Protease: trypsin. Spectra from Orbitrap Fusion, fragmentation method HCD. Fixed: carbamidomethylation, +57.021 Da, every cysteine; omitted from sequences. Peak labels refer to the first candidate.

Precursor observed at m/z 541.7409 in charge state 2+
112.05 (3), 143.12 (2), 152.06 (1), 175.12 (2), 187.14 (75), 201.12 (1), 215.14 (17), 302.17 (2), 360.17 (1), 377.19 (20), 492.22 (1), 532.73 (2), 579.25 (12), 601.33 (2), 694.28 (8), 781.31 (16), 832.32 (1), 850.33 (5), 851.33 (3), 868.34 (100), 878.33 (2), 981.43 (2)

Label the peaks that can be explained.
y1+ +R: 175.12
y2+ +W[+15.9949]: 377.19
y3+ +D: 492.22
y4+ +S: 579.25
y5+ +D: 694.28
y6+ +S: 781.31
y7+ +S: 868.34
y8+ +L: 981.43
b2+ +TL: 215.14
b3+ +S: 302.17
y2-NH3+: 360.17
y7-H2O+: 850.33
a2+: 187.14
precursor-H2O++: 532.73
internal LS: 201.12

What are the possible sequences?
TLSSDSDW[+15.9949]R
Probability correct: 90%

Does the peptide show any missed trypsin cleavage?
Zero.

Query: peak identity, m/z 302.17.
What appears at m/z 302.17 is b3+, namely the first 3 residues (TLS), charge 1+.

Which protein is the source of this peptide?
Phage tail sheath protein (FEAC_28460, A0A0D8FR14), residues 406 to 414.

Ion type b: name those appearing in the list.
b2 and b3.